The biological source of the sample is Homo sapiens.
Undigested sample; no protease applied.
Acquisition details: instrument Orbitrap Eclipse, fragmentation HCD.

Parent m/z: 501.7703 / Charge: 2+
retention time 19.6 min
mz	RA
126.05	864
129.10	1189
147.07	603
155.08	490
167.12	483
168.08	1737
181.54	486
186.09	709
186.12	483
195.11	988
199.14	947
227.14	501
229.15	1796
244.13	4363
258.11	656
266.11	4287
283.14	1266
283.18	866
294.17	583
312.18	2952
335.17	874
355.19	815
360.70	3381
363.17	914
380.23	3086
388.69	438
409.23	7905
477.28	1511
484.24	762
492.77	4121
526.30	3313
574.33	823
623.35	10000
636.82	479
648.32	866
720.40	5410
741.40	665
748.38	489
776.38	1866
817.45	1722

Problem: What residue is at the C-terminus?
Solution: It is glutamine (Q).

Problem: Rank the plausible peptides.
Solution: QGPPPPGKPQ
ID confidence: secure, 98%
Lower-ranked matches: none in contention

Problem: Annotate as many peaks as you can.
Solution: 147.07 y1+, 155.08 int. GP, 167.12 int. PP-CO, 168.08 b2-H2O+, 186.09 b2+, 186.12 int. GK, 195.11 int. PP, 244.13 y2+, 266.11 b3-NH3+, 283.14 b3+, 312.18 y6++, 355.19 y3-NH3+, 360.70 y7++, 363.17 b4-NH3+, 380.23 int. PPGK, 409.23 y8++, 477.28 int. PPPGK, 492.77 p-H2O++, 526.30 y5+, 574.33 int. PPPPGK, 623.35 y6+, 720.40 y7+, 741.40 b8-H2O+, 817.45 y8+

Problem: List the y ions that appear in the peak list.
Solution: y1, y2, y5, y6, y7 and y8.

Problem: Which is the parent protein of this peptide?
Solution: Basic salivary proline-rich protein 2 (PRB2, P02812), residues 90 to 99; the same sequence is also encoded elsewhere (other genes: 2).